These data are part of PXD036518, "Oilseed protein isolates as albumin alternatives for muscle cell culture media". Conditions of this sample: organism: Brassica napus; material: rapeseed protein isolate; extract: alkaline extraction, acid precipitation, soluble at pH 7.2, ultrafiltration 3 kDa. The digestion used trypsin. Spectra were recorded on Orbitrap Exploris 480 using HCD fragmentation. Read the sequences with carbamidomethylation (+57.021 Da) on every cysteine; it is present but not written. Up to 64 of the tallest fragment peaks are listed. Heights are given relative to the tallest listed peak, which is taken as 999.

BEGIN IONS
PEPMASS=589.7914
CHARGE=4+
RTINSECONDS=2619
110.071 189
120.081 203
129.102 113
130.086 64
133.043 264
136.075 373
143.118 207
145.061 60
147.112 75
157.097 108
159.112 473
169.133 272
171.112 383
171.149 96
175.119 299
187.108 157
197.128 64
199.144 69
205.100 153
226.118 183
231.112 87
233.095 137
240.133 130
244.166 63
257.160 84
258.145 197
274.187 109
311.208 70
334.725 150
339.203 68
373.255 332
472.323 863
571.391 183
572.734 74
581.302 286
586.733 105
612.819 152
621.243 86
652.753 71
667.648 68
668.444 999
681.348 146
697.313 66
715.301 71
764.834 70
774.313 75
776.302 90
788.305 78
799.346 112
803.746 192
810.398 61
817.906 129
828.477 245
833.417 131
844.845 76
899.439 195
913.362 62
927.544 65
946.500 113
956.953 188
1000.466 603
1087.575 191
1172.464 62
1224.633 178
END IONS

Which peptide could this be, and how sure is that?
1. LGSVSDYCLHHCVCPVVVVR (99%)

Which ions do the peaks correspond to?
175.119	y1
274.187	y2
373.255	y3
472.323	y4
571.391	y5
668.444	y6
334.725	y6^2
828.477	y7
927.544	y8
1087.575	y9
1224.633	y10
612.819	y10^2
681.348	y11^2
817.906	y13^2
899.439	y14^2
956.953	y15^2
1000.466	y16^2
171.112	b2
258.145	b3
715.301	b12^2
764.834	b13^2
844.845	b14^2
257.160	y2-17
240.133	b3-18
339.203	b4-18
143.118	a2
145.061	int(GS)
159.112	int(SV-28)
169.133	int(PV-28)
171.149	int(VV-28)
187.108	int(SV)
197.128	int(PV)
199.144	int(VV)
110.071	immonium H
133.043	immonium C(cam)
136.075	immonium Y

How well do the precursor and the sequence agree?
That is an error of +3.3 ppm, since the calculated m/z is 589.7894.

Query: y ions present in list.
y1, y2, y3, y4, y5, y6, y7, y8, y9, y10, y11, y13, y14, y15 and y16.

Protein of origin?
(rape) hypothetical protein (DARMORV10_C02P17020.1, A0A816KCL7, Brassica napus), residues 176 to 195 (not unique: other genes encoding it, 3).